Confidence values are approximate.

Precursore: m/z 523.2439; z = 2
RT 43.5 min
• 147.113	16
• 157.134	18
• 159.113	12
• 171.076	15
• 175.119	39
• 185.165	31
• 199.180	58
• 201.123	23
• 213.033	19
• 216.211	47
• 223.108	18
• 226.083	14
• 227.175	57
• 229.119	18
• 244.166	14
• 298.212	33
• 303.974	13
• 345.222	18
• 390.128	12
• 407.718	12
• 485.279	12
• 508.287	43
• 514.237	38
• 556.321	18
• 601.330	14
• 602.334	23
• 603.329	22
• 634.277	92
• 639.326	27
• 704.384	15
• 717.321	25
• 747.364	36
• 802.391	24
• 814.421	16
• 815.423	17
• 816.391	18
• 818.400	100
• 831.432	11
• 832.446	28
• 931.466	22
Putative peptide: QDYMYAVR
Confidence in the match: confident
Next best: n/a
Modifications: none
Molecular formula: C46H68N12O14S
Precursor mass error: +3.2 ppm
Bonds covered: 5 of 7
Protein match: NADH dehydrogenase [ubiquinone] 1 subunit C2 (NDUFC2, Q02827)
Organism: Bos taurus
Observed mass: 1044.473 Da
Order taken from the database: Q1-D2, A6-V7
Ion assignments: y4 = 508.287; y1 = 175.119; prec-H2O 2+ = 514.237; y5 = 639.326; y6 = 802.391; y3 = 345.222; b2-H2O = 226.083; b3-NH3 = 390.128

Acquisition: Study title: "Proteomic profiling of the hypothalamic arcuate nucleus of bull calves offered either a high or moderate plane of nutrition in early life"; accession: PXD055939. The sample was prepared from Bos taurus. Sample details: material: hypothalamic arcuate nucleus. Cleaved with trypsin. Spectra were acquired by HCD fragmentation; the instrument was Q Exactive HF.